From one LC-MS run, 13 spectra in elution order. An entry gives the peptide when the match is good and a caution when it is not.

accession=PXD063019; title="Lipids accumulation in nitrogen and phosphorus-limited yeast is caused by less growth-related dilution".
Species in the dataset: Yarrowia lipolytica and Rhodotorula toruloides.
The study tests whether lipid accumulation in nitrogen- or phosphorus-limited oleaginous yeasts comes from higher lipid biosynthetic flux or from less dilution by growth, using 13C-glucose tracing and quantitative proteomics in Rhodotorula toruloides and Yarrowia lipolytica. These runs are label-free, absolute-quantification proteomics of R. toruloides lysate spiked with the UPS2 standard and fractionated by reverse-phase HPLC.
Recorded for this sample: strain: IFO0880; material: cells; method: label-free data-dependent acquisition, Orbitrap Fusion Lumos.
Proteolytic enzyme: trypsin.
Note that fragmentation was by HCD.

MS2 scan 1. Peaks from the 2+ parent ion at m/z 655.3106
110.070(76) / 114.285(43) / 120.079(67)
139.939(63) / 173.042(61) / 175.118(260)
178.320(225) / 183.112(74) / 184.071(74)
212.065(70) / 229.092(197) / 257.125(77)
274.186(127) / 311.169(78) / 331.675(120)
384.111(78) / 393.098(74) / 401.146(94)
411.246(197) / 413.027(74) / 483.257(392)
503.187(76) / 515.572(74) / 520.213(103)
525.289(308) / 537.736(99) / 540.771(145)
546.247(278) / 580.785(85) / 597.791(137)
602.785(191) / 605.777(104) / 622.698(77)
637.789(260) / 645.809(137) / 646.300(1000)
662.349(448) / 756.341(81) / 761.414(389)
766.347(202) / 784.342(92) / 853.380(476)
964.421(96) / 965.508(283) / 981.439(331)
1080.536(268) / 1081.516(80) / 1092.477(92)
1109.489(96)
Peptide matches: {"NNDGFVHNHVR as its M+1 isotope": "99%"}
Cleavages seen: 10 of 10; Neutral mass: 1308.607 Da (M+1 peak)
Explained peaks:
110.070(76) <H immonium> / 114.285(43) <?> / 120.079(67) <F immonium>
139.939(63) <?> / 173.042(61) <?> / 175.118(260) <y1>
178.320(225) <?> / 183.112(74) <?> / 184.071(74) <?>
212.065(70) <b2-NH3> / 229.092(197) <b2> / 257.125(77) <?>
274.186(127) <y2> / 311.169(78) <?> / 331.675(120) <y5++>
384.111(78) <b4-NH3> / 393.098(74) <?> / 401.146(94) <b4>
411.246(197) <y3> / 413.027(74) <?> / 483.257(392) <y8++>
503.187(76) <?> / 515.572(74) <?> / 520.213(103) <?>
525.289(308) <y4> / 537.736(99) <?> / 540.771(145) <y9++>
546.247(278) <?> / 580.785(85) <?> / 597.791(137) <y10++>
602.785(191) <?> / 605.777(104) <?> / 622.698(77) <?>
637.789(260) <?> / 645.809(137) <precursor-H2O++> / 646.300(1000) <precursor-NH3++>
662.349(448) <y5> / 756.341(81) <a7> / 761.414(389) <y6>
766.347(202) <?> / 784.342(92) <b7> / 853.380(476) <?>
964.421(96) <?> / 965.508(283) <y8> / 981.439(331) <?>
1080.536(268) <y9> / 1081.516(80) <?> / 1092.477(92) <?>
1109.489(96) <?>

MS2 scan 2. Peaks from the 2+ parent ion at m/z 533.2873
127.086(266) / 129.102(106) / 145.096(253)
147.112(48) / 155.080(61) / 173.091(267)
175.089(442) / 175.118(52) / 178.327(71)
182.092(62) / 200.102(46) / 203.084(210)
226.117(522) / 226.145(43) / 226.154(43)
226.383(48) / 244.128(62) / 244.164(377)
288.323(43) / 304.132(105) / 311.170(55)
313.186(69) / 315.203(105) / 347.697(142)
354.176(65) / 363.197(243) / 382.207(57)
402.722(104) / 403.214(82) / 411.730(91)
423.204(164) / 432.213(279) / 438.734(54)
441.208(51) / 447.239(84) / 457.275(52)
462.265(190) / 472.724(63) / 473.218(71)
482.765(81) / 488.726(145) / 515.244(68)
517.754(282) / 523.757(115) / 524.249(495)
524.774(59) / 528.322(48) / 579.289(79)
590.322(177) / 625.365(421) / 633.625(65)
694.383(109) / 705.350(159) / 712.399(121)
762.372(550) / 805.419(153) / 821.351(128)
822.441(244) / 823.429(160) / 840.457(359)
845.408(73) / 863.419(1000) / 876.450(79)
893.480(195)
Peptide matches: {"TAAQS[Dehydrated]PAAAAPK": "30%", "anything else": "70%"}
Neutral mass: 1064.560 Da
Explained peaks:
127.086(266) <?> / 129.102(106) <y1-H2O> / 145.096(253) <a2>
147.112(48) <y1> / 155.080(61) <b2-H2O> / 173.091(267) <b2>
175.089(442) <?> / 175.118(52) <?> / 178.327(71) <?>
182.092(62) <?> / 200.102(46) <?> / 203.084(210) <?>
226.117(522) <b3-H2O> / 226.145(43) <?> / 226.154(43) <y2-H2O>
226.383(48) <?> / 244.128(62) <b3> / 244.164(377) <y2>
288.323(43) <?> / 304.132(105) <?> / 311.170(55) <internal PAAA>
313.186(69) <y7++> / 315.203(105) <y3> / 347.697(142) <y8++>
354.176(65) <b4-H2O> / 363.197(243) <?> / 382.207(57) <internal PAAAA>
402.722(104) <y9-H2O++> / 403.214(82) <y9-NH3++> / 411.730(91) <y9++>
423.204(164) <?> / 432.213(279) <?> / 438.734(54) <y10-NH3++>
441.208(51) <b5> / 447.239(84) <y10++> / 457.275(52) <y5>
462.265(190) <?> / 472.724(63) <?> / 473.218(71) <?>
482.765(81) <y11++> / 488.726(145) <?> / 515.244(68) <?>
517.754(282) <?> / 523.757(115) <?> / 524.249(495) <?>
524.774(59) <precursor-NH3++> / 528.322(48) <?> / 579.289(79) <?>
590.322(177) <?> / 625.365(421) <y7> / 633.625(65) <?>
694.383(109) <y8> / 705.350(159) <?> / 712.399(121) <?>
762.372(550) <?> / 805.419(153) <y9-NH3> / 821.351(128) <?>
822.441(244) <y9> / 823.429(160) <?> / 840.457(359) <?>
845.408(73) <?> / 863.419(1000) <?> / 876.450(79) <y10-NH3>
893.480(195) <y10>

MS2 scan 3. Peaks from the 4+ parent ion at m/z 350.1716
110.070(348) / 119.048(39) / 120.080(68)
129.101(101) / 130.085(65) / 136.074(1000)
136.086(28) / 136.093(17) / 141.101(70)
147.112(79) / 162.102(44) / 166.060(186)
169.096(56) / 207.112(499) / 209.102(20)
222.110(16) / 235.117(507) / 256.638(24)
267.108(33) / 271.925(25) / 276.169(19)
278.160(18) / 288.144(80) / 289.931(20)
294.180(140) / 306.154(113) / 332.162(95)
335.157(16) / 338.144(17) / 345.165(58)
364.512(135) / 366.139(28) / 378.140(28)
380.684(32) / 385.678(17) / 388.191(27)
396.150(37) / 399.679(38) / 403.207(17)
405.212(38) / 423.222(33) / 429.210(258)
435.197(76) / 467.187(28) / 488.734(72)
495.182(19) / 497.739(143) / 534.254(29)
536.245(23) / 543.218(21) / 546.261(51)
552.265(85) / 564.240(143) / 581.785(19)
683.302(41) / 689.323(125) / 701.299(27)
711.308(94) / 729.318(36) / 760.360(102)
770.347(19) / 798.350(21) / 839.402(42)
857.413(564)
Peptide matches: {"AYAPHPAHEEFK as its M+1 isotope": "99%"}
Cleavages seen: 10 of 11; Neutral mass: 1396.657 Da (M+1 peak)
Explained peaks:
110.070(348) <H immonium> / 119.048(39) <?> / 120.080(68) <F immonium>
129.101(101) <y1-H2O> / 130.085(65) <y1-NH3> / 136.074(1000) <Y immonium>
136.086(28) <?> / 136.093(17) <?> / 141.101(70) <internal AP-CO>
147.112(79) <y1> / 162.102(44) <?> / 166.060(186) <?>
169.096(56) <internal AP> / 207.112(499) <a2> / 209.102(20) <internal AH>
222.110(16) <?> / 235.117(507) <internal PH> / 256.638(24) <?>
267.108(33) <internal HE> / 271.925(25) <?> / 276.169(19) <y2-H2O>
278.160(18) <?> / 288.144(80) <?> / 289.931(20) <?>
294.180(140) <y2> / 306.154(113) <internal APH> / 332.162(95) <y8+++>
335.157(16) <?> / 338.144(17) <internal AHE> / 345.165(58) <y5++>
364.512(135) <y9+++> / 366.139(28) <?> / 378.140(28) <internal HEE-H2O>
380.684(32) <y6++> / 385.678(17) <?> / 388.191(27) <y10+++>
396.150(37) <internal HEE> / 399.679(38) <?> / 403.207(17) <internal APHP>
405.212(38) <y3-H2O> / 423.222(33) <y3> / 429.210(258) <y7++>
435.197(76) <internal PAHE> / 467.187(28) <internal AHEE> / 488.734(72) <y8-H2O++>
495.182(19) <?> / 497.739(143) <y8++> / 534.254(29) <y4-H2O>
536.245(23) <?> / 543.218(21) <internal HEEF> / 546.261(51) <y9++>
552.265(85) <y4> / 564.240(143) <internal PAHEE> / 581.785(19) <y10++>
683.302(41) <?> / 689.323(125) <y5> / 701.299(27) <?>
711.308(94) <internal PAHEEF> / 729.318(36) <?> / 760.360(102) <y6>
770.347(19) <?> / 798.350(21) <?> / 839.402(42) <y7-H2O>
857.413(564) <y7>

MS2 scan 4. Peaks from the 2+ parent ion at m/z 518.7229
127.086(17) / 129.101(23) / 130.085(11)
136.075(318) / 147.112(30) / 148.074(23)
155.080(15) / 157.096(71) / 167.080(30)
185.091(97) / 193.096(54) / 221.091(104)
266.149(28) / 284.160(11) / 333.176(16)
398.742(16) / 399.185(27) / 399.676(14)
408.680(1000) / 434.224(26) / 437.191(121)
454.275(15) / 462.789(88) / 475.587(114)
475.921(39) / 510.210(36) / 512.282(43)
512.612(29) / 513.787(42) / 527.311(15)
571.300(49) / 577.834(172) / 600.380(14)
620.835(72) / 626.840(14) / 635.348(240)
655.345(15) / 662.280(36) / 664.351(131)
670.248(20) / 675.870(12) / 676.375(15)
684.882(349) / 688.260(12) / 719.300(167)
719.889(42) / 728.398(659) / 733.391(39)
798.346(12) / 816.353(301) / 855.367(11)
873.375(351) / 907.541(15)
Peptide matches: {"YGPGC[Nethylmaleimide]TGEK": "99%"}
Mass error: -1.8 ppm; Cleavages seen: 7 of 8; Neutral mass: 1035.431 Da
Explained peaks:
127.086(17) <internal GP-CO> / 129.101(23) <y1-H2O> / 130.085(11) <y1-NH3>
136.075(318) <Y immonium> / 147.112(30) <y1> / 148.074(23) <?>
155.080(15) <internal GP> / 157.096(71) <?> / 167.080(30) <?>
185.091(97) <?> / 193.096(54) <a2> / 221.091(104) <b2>
266.149(28) <?> / 284.160(11) <?> / 333.176(16) <y3>
398.742(16) <?> / 399.185(27) <?> / 399.676(14) <y7-H2O++>
408.680(1000) <y7++> / 434.224(26) <y4> / 437.191(121) <y8++>
454.275(15) <?> / 462.789(88) <?> / 475.587(114) <?>
475.921(39) <?> / 510.210(36) <precursor-NH3++> / 512.282(43) <?>
512.612(29) <?> / 513.787(42) <?> / 527.311(15) <?>
571.300(49) <?> / 577.834(172) <?> / 600.380(14) <?>
620.835(72) <?> / 626.840(14) <?> / 635.348(240) <?>
655.345(15) <?> / 662.280(36) <y5> / 664.351(131) <?>
670.248(20) <internal PGC[Nethylmaleimide]TGE> / 675.870(12) <?> / 676.375(15) <?>
684.882(349) <?> / 688.260(12) <?> / 719.300(167) <y6>
719.889(42) <?> / 728.398(659) <?> / 733.391(39) <?>
798.346(12) <y7-H2O> / 816.353(301) <y7> / 855.367(11) <y8-H2O>
873.375(351) <y8> / 907.541(15) <?>

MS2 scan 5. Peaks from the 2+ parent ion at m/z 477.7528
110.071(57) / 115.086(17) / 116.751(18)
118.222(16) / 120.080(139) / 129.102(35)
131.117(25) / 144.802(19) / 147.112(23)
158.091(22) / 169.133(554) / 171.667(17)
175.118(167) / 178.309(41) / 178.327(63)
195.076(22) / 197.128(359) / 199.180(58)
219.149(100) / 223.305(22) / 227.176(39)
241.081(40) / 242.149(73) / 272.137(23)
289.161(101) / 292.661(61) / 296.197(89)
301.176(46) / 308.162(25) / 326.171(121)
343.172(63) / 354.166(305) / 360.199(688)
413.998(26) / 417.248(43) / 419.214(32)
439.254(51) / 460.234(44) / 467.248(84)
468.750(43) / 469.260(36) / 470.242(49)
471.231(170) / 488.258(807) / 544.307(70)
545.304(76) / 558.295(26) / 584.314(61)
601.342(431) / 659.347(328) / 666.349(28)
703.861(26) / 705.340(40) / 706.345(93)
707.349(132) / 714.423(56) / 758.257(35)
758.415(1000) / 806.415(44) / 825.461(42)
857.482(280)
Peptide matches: {"EE[Dehydrated]ILQANR": "55%", "E[Dehydrated]EILQANR": "35%"}
The fragments leave the site open.
Neutral mass: 953.491 Da
Explained peaks (best match):
110.071(57) <?> / 115.086(17) <?> / 116.751(18) <?>
118.222(16) <?> / 120.080(139) <?> / 129.102(35) <?>
131.117(25) <?> / 144.802(19) <?> / 147.112(23) <?>
158.091(22) <y1-NH3> / 169.133(554) <?> / 171.667(17) <?>
175.118(167) <y1> / 178.309(41) <?> / 178.327(63) <?>
195.076(22) <?> / 197.128(359) <?> / 199.180(58) <internal IL-CO>
219.149(100) <?> / 223.305(22) <?> / 227.176(39) <internal IL>
241.081(40) <b2> / 242.149(73) <internal LQ> / 272.137(23) <y2-NH3>
289.161(101) <y2> / 292.661(61) <y5-NH3++> / 296.197(89) <?>
301.176(46) <y5++> / 308.162(25) <?> / 326.171(121) <a3>
343.172(63) <y3-NH3> / 354.166(305) <b3> / 360.199(688) <y3>
413.998(26) <?> / 417.248(43) <?> / 419.214(32) <?>
439.254(51) <a4> / 460.234(44) <?> / 467.248(84) <b4>
468.750(43) <precursor-H2O++> / 469.260(36) <?> / 470.242(49) <?>
471.231(170) <y4-NH3> / 488.258(807) <y4> / 544.307(70) <?>
545.304(76) <?> / 558.295(26) <?> / 584.314(61) <y5-NH3>
601.342(431) <y5> / 659.347(328) <?> / 666.349(28) <b6>
703.861(26) <?> / 705.340(40) <?> / 706.345(93) <?>
707.349(132) <?> / 714.423(56) <y6> / 758.257(35) <?>
758.415(1000) <?> / 806.415(44) <?> / 825.461(42) <y7>
857.482(280) <?>

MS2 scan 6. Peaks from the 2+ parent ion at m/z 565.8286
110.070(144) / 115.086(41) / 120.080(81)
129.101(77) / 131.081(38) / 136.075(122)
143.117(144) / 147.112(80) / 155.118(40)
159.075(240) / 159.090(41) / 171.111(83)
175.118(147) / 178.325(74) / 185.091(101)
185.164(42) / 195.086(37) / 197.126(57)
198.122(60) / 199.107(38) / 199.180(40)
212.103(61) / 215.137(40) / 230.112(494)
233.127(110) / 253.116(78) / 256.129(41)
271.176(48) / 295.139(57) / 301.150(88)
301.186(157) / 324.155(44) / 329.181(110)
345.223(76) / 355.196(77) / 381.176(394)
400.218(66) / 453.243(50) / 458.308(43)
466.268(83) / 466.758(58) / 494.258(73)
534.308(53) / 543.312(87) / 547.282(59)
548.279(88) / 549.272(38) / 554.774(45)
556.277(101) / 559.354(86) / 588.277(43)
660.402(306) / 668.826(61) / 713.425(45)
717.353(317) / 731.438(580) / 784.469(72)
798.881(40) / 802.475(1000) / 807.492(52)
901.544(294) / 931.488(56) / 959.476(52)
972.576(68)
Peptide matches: {"TGAVAATTLGLR": "99%"}
Mass error: -2.5 ppm; Cleavages seen: 9 of 11; Neutral mass: 1129.643 Da
Explained peaks:
110.070(144) <?> / 115.086(41) <?> / 120.080(81) <?>
129.101(77) <?> / 131.081(38) <a2> / 136.075(122) <?>
143.117(144) <internal AV-CO> / 147.112(80) <?> / 155.118(40) <?>
159.075(240) <b2> / 159.090(41) <?> / 171.111(83) <internal AV>
175.118(147) <y1> / 178.325(74) <?> / 185.091(101) <?>
185.164(42) <?> / 195.086(37) <?> / 197.126(57) <internal TL-H2O>
198.122(60) <?> / 199.107(38) <?> / 199.180(40) <?>
212.103(61) <b3-H2O> / 215.137(40) <internal TL> / 230.112(494) <b3>
233.127(110) <?> / 253.116(78) <?> / 256.129(41) <?>
271.176(48) <y2-NH3> / 295.139(57) <?> / 301.150(88) <?>
301.186(157) <a4> / 324.155(44) <?> / 329.181(110) <b4>
345.223(76) <y3> / 355.196(77) <?> / 381.176(394) <?>
400.218(66) <b5> / 453.243(50) <b6-H2O> / 458.308(43) <y4>
466.268(83) <?> / 466.758(58) <?> / 494.258(73) <?>
534.308(53) <?> / 543.312(87) <?> / 547.282(59) <?>
548.279(88) <?> / 549.272(38) <?> / 554.774(45) <?>
556.277(101) <?> / 559.354(86) <y5> / 588.277(43) <?>
660.402(306) <y6> / 668.826(61) <?> / 713.425(45) <y7-H2O>
717.353(317) <?> / 731.438(580) <y7> / 784.469(72) <y8-H2O>
798.881(40) <?> / 802.475(1000) <y8> / 807.492(52) <?>
901.544(294) <y9> / 931.488(56) <?> / 959.476(52) <?>
972.576(68) <y10>

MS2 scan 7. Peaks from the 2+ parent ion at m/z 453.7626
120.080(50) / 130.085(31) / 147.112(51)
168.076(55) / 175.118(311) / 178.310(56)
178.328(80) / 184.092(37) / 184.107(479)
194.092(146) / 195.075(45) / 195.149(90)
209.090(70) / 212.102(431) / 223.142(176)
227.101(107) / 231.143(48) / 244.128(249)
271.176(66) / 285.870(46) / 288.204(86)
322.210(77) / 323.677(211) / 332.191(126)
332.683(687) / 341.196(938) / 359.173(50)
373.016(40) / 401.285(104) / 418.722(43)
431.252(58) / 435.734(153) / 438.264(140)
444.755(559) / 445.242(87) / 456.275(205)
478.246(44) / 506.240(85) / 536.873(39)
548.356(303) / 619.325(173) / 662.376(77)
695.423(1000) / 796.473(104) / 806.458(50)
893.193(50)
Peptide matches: {"QT[Dehydrated]FFLLR": "70%", "anything else": "30%"}
Neutral mass: 905.511 Da
Explained peaks:
120.080(50) <F immonium> / 130.085(31) <?> / 147.112(51) <?>
168.076(55) <?> / 175.118(311) <y1> / 178.310(56) <?>
178.328(80) <?> / 184.092(37) <?> / 184.107(479) <a2>
194.092(146) <b2-H2O> / 195.075(45) <b2-NH3> / 195.149(90) <?>
209.090(70) <?> / 212.102(431) <b2> / 223.142(176) <?>
227.101(107) <?> / 231.143(48) <?> / 244.128(249) <?>
271.176(66) <y2-NH3> / 285.870(46) <?> / 288.204(86) <y2>
322.210(77) <?> / 323.677(211) <?> / 332.191(126) <?>
332.683(687) <?> / 341.196(938) <?> / 359.173(50) <b3>
373.016(40) <?> / 401.285(104) <y3> / 418.722(43) <?>
431.252(58) <?> / 435.734(153) <?> / 438.264(140) <?>
444.755(559) <precursor-H2O++> / 445.242(87) <?> / 456.275(205) <?>
478.246(44) <a4> / 506.240(85) <b4> / 536.873(39) <?>
548.356(303) <y4> / 619.325(173) <b5> / 662.376(77) <?>
695.423(1000) <y5> / 796.473(104) <?> / 806.458(50) <?>
893.193(50) <?>

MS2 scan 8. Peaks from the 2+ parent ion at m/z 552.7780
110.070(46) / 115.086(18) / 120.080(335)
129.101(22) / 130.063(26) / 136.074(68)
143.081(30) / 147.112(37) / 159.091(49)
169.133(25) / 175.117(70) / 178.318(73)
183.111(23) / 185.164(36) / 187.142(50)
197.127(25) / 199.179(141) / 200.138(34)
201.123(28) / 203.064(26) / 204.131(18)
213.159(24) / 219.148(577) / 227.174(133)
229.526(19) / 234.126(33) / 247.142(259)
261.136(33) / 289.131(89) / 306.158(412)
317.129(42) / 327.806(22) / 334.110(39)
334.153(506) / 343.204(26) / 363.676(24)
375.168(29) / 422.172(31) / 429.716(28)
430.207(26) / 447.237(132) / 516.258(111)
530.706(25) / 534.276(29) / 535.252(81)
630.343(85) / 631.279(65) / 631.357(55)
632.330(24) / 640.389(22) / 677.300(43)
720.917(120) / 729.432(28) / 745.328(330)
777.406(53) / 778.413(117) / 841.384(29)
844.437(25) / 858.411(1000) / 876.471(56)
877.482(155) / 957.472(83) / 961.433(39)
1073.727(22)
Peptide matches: {"FVLNDIC[Nethylmaleimide]R": "99%"}
Mass error: -1.7 ppm; Cleavages seen: 6 of 7; Neutral mass: 1103.541 Da
Explained peaks:
110.070(46) <?> / 115.086(18) <?> / 120.080(335) <F immonium>
129.101(22) <?> / 130.063(26) <?> / 136.074(68) <?>
143.081(30) <?> / 147.112(37) <?> / 159.091(49) <?>
169.133(25) <?> / 175.117(70) <y1> / 178.318(73) <?>
183.111(23) <?> / 185.164(36) <internal VL-CO> / 187.142(50) <?>
197.127(25) <?> / 199.179(141) <?> / 200.138(34) <?>
201.123(28) <?> / 203.064(26) <?> / 204.131(18) <?>
213.159(24) <internal VL> / 219.148(577) <a2> / 227.174(133) <?>
229.526(19) <?> / 234.126(33) <?> / 247.142(259) <b2>
261.136(33) <?> / 289.131(89) <?> / 306.158(412) <?>
317.129(42) <?> / 327.806(22) <?> / 334.110(39) <?>
334.153(506) <?> / 343.204(26) <?> / 363.676(24) <?>
375.168(29) <?> / 422.172(31) <?> / 429.716(28) <y6++>
430.207(26) <?> / 447.237(132) <?> / 516.258(111) <y3>
530.706(25) <?> / 534.276(29) <?> / 535.252(81) <?>
630.343(85) <?> / 631.279(65) <y4> / 631.357(55) <?>
632.330(24) <?> / 640.389(22) <?> / 677.300(43) <?>
720.917(120) <?> / 729.432(28) <?> / 745.328(330) <y5>
777.406(53) <?> / 778.413(117) <?> / 841.384(29) <y6-NH3>
844.437(25) <?> / 858.411(1000) <y6> / 876.471(56) <?>
877.482(155) <?> / 957.472(83) <y7> / 961.433(39) <?>
1073.727(22) <?>

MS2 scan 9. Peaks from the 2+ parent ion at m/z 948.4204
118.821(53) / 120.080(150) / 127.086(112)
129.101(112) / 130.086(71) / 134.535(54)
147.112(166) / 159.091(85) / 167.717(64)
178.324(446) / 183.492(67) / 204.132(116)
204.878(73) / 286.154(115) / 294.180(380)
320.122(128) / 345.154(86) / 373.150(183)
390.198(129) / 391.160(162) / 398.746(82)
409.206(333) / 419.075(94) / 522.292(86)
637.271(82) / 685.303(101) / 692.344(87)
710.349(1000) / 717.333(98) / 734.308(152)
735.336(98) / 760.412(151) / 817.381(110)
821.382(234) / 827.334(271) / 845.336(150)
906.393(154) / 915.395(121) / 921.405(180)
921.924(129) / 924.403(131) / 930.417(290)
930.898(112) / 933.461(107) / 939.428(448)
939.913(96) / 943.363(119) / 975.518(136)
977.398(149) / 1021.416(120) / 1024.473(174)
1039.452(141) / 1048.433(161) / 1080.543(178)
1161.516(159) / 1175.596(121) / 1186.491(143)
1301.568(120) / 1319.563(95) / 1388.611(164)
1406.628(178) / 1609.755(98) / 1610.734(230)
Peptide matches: {"FDGAVSSALANEPGFDFK, carrying an aluminium ion in place of three protons (+23.958 Da) at an undetermined site": "90%"}
Neutral mass: 1894.826 Da
Explained peaks:
118.821(53) <?> / 120.080(150) <F immonium> / 127.086(112) <?>
129.101(112) <y1-H2O> / 130.086(71) <y1-NH3> / 134.535(54) <?>
147.112(166) <y1> / 159.091(85) <?> / 167.717(64) <?>
178.324(446) <?> / 183.492(67) <?> / 204.132(116) <?>
204.878(73) <?> / 286.154(115) <?> / 294.180(380) <y2>
320.122(128) <b3> / 345.154(86) <?> / 373.150(183) <b4-H2O>
390.198(129) <?> / 391.160(162) <b4> / 398.746(82) <?>
409.206(333) <y3> / 419.075(94) <?> / 522.292(86) <?>
637.271(82) <?> / 685.303(101) <?> / 692.344(87) <y6-H2O>
710.349(1000) <y6> / 717.333(98) <b8-H2O> / 734.308(152) <?>
735.336(98) <b8> / 760.412(151) <?> / 817.381(110) <y16++>
821.382(234) <?> / 827.334(271) <?> / 845.336(150) <y7-H2O>
906.393(154) <?> / 915.395(121) <?> / 921.405(180) <?>
921.924(129) <?> / 924.403(131) <?> / 930.417(290) <?>
930.898(112) <?> / 933.461(107) <?> / 939.428(448) <precursor-H2O++>
939.913(96) <precursor-NH3++> / 943.363(119) <?> / 975.518(136) <?>
977.398(149) <y8> / 1021.416(120) <?> / 1024.473(174) <?>
1039.452(141) <?> / 1048.433(161) <y9> / 1080.543(178) <?>
1161.516(159) <y10> / 1175.596(121) <?> / 1186.491(143) <b12>
1301.568(120) <y12-H2O> / 1319.563(95) <y12> / 1388.611(164) <y13-H2O>
1406.628(178) <y13> / 1609.755(98) <?> / 1610.734(230) <?>

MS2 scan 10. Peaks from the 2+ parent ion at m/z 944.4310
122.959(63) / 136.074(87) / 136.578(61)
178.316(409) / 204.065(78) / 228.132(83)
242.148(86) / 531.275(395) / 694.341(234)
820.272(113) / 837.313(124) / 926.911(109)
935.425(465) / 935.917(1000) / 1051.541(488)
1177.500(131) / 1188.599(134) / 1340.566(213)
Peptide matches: {"QLC[Nethylmaleimide]DDHPFIYPSAEK": "90%"}
Mass error: -1.8 ppm; Cleavages seen: 5 of 14; Neutral mass: 1886.847 Da
Explained peaks:
122.959(63) <?> / 136.074(87) <Y immonium> / 136.578(61) <?>
178.316(409) <?> / 204.065(78) <?> / 228.132(83) <?>
242.148(86) <b2> / 531.275(395) <y5> / 694.341(234) <y6>
820.272(113) <?> / 837.313(124) <b6> / 926.911(109) <?>
935.425(465) <precursor-H2O++> / 935.917(1000) <precursor-NH3++> / 1051.541(488) <y9>
1177.500(131) <b9-NH3> / 1188.599(134) <y10> / 1340.566(213) <b10-NH3>

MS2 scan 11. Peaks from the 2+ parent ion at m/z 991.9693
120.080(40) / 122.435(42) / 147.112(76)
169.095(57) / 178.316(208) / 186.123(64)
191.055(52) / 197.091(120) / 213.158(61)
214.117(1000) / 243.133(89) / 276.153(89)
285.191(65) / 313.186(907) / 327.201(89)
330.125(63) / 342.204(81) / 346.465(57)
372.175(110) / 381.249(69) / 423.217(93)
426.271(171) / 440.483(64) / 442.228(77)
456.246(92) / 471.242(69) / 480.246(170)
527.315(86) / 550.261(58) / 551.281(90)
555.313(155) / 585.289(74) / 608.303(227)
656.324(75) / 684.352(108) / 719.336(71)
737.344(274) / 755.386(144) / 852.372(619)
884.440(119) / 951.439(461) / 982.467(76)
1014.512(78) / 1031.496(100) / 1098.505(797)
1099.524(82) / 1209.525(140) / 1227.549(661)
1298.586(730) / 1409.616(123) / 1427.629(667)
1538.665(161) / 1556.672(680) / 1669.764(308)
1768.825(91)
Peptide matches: {"VNVLEEAEFVDEGAGFEK as its M+1 isotope": "99%"}
Cleavages seen: 16 of 17; Neutral mass: 1981.924 Da (M+1 peak)
Explained peaks:
120.080(40) <F immonium> / 122.435(42) <?> / 147.112(76) <y1>
169.095(57) <?> / 178.316(208) <?> / 186.123(64) <a2>
191.055(52) <?> / 197.091(120) <b2-NH3> / 213.158(61) <internal VL>
214.117(1000) <b2> / 243.133(89) <internal LE> / 276.153(89) <y2>
285.191(65) <a3> / 313.186(907) <b3> / 327.201(89) <internal NVL>
330.125(63) <?> / 342.204(81) <internal VLE> / 346.465(57) <?>
372.175(110) <internal LEE> / 381.249(69) <?> / 423.217(93) <y3>
426.271(171) <b4> / 440.483(64) <?> / 442.228(77) <?>
456.246(92) <internal NVLE> / 471.242(69) <internal VLEE> / 480.246(170) <y4>
527.315(86) <a5> / 550.261(58) <?> / 551.281(90) <y5>
555.313(155) <b5> / 585.289(74) <?> / 608.303(227) <y6>
656.324(75) <?> / 684.352(108) <b6> / 719.336(71) <y7-H2O>
737.344(274) <y7> / 755.386(144) <b7> / 852.372(619) <y8>
884.440(119) <b8> / 951.439(461) <y9> / 982.467(76) <precursor-H2O++>
1014.512(78) <?> / 1031.496(100) <b9> / 1098.505(797) <y10>
1099.524(82) <?> / 1209.525(140) <y11-H2O> / 1227.549(661) <y11>
1298.586(730) <y12> / 1409.616(123) <y13-H2O> / 1427.629(667) <y13>
1538.665(161) <y14-H2O> / 1556.672(680) <y14> / 1669.764(308) <y15>
1768.825(91) <y16>

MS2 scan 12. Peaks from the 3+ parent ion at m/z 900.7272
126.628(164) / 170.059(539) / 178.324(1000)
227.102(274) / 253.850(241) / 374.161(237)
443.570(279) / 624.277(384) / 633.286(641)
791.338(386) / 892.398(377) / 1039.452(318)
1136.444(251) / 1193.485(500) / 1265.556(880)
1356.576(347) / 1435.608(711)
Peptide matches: {"EIESHFMDFGLEPEFTTH[Oxidation]NTM[Oxidation]R": "35%", "anything else": "65%"}
Neutral mass: 2699.160 Da
Explained peaks:
126.628(164) <?> / 170.059(539) <?> / 178.324(1000) <?>
227.102(274) <internal EP> / 253.850(241) <?> / 374.161(237) <?>
443.570(279) <?> / 624.277(384) <y10-H2O++> / 633.286(641) <y10++>
791.338(386) <y6> / 892.398(377) <y7> / 1039.452(318) <y8>
1136.444(251) <b9> / 1193.485(500) <b10> / 1265.556(880) <y10>
1356.576(347) <?> / 1435.608(711) <b12>

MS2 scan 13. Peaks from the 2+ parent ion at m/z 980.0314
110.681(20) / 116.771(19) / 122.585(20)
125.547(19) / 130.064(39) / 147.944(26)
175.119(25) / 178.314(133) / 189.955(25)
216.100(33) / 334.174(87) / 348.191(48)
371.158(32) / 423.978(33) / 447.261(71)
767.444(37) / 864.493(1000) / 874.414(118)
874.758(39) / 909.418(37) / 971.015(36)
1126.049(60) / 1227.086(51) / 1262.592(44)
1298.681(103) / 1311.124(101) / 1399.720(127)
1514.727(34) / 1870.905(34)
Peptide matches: {"VYALLTGYVDPPPGVEIR": "90%"}
Mass error: -1.6 ppm; Cleavages seen: 7 of 17; Neutral mass: 1958.048 Da
Explained peaks:
110.681(20) <?> / 116.771(19) <?> / 122.585(20) <?>
125.547(19) <?> / 130.064(39) <?> / 147.944(26) <?>
175.119(25) <y1> / 178.314(133) <?> / 189.955(25) <?>
216.100(33) <?> / 334.174(87) <b3> / 348.191(48) <internal YAL>
371.158(32) <?> / 423.978(33) <?> / 447.261(71) <b4>
767.444(37) <y7> / 864.493(1000) <y8> / 874.414(118) <?>
874.758(39) <?> / 909.418(37) <?> / 971.015(36) <precursor-H2O++>
1126.049(60) <?> / 1227.086(51) <?> / 1262.592(44) <?>
1298.681(103) <y12> / 1311.124(101) <?> / 1399.720(127) <y13>
1514.727(34) <?> / 1870.905(34) <?>